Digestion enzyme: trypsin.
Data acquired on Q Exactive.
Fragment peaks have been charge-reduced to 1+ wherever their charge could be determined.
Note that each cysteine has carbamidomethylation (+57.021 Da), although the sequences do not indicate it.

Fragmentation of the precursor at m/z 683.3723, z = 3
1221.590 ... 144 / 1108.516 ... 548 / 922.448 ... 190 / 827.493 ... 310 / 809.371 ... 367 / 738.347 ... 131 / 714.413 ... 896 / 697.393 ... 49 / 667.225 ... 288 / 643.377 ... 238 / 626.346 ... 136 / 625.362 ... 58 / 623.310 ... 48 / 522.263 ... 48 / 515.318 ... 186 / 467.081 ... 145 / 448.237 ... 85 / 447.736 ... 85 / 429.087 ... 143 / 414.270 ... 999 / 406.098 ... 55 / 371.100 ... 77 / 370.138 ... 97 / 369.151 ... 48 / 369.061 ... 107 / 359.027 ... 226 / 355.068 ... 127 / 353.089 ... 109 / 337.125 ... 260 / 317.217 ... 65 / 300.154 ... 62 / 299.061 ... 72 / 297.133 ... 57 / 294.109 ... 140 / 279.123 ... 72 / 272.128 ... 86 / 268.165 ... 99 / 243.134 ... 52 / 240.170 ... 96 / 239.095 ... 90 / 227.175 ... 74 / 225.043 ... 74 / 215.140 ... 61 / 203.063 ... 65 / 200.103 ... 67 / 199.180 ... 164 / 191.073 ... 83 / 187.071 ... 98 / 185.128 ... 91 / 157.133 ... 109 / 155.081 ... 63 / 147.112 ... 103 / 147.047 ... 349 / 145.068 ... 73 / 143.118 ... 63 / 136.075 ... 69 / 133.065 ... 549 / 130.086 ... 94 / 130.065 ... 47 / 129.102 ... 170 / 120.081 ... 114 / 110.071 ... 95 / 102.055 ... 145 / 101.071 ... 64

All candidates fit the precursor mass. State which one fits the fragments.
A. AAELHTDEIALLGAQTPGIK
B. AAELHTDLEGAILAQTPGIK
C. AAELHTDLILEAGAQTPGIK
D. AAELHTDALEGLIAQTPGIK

Best fit: D
A count of matched b and y ions gives 10 for A, 13 for B, 10 for C and 15 for D.

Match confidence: 99%
Peak identities: 147.112 = y1; 317.217 = y3; 414.270 = y4; 515.318 = y5; 643.377 = y6; 714.413 = y7; 827.493 = y8; 272.128 = b3; 522.263 = b5; 623.310 = b6; 738.347 = b7; 809.371 = b8; 922.448 = b9; 1108.516 = b11; 1221.590 = b12; 129.102 = y1-18; 130.086 = y1-17; 625.362 = y6-18; 626.346 = y6-17; 697.393 = y7-17; 155.081 = internal-PG; 157.133 = internal-AL-28; 185.128 = internal-AL; 187.071 = internal-DA; 199.180 = internal-LI-28; 200.103 = internal-AQ; 215.140 = internal-EL-28; 227.175 = internal-LI; 243.134 = internal-EL; 268.165 = internal-PGI; 300.154 = internal-DAL; 101.071 = immonium Q; 102.055 = immonium E; 110.071 = immonium H